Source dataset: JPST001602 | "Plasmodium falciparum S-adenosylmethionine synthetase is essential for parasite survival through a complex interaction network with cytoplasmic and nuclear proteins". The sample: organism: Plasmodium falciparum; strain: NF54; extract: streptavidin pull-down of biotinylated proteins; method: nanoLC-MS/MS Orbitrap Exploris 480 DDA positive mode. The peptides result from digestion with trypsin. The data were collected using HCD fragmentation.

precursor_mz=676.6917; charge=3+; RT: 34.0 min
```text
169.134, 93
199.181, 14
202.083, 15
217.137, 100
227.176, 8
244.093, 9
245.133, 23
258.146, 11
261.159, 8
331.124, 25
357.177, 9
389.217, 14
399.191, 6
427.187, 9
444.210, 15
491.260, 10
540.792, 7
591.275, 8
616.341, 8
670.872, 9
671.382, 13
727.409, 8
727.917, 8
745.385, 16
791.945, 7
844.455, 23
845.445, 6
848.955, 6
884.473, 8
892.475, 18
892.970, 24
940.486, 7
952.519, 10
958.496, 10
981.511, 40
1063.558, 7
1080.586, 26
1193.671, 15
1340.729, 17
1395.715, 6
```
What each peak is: 389.217 -> y3, 616.341 -> y5, 745.385 -> y6, 844.455 -> y7, 981.511 -> y8, 491.260 -> y8++, 1080.586 -> y9, 540.792 -> y9++, 1193.671 -> y10, 1340.729 -> y11, 670.872 -> y11++, 727.409 -> y12++, 791.945 -> y13++, 848.955 -> y14++, 892.475 -> y15++, 245.133 -> b2, 258.146 -> y2-NH3, 1063.558 -> y9-NH3, 1395.715 -> b12-NH3, 217.137 -> a2, 202.083 -> int. SN, 244.093 -> int. NE, 261.159 -> int. LF, 331.124 -> int. SNE, 357.177 -> int. NEL, 444.210 -> int. SNEL, 727.917 -> y12++ isotope, 892.970 -> y15++ isotope
Rank 1: IMSNELFIVHVENINQK 99%
Modified residues: none | Elemental formula: C90H146N24O27S | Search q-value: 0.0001